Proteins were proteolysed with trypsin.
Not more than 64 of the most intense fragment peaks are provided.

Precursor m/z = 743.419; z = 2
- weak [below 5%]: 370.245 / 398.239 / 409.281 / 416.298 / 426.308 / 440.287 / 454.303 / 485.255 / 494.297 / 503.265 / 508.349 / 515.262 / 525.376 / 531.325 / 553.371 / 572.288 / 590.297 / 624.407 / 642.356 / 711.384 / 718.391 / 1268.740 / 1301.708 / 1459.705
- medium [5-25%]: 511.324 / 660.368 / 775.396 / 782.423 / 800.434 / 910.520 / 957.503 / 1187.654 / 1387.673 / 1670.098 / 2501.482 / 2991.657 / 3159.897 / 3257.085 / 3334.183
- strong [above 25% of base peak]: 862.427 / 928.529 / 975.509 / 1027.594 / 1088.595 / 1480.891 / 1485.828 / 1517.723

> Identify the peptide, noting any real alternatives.
AINVLISDEDLKR 99%

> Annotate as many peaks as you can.
416.30 y3; 531.33 y4; 660.37 y5; 775.40 y6; 862.43 y7; 975.51 y8; 1088.60 y9; 1187.65 y10; 1301.71 y11; 398.24 b4; 511.32 b5; 624.41 b6; 642.36 y5-H2O; 957.50 y8-H2O; 494.30 b5-NH3; 370.25 a4; 1485.83 precursor; 440.29 int. INVL

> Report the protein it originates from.
Uncharacterized protein (CD630_02140, Q18CV1), residues 28 to 40.

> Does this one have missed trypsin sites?
1, namely after K12.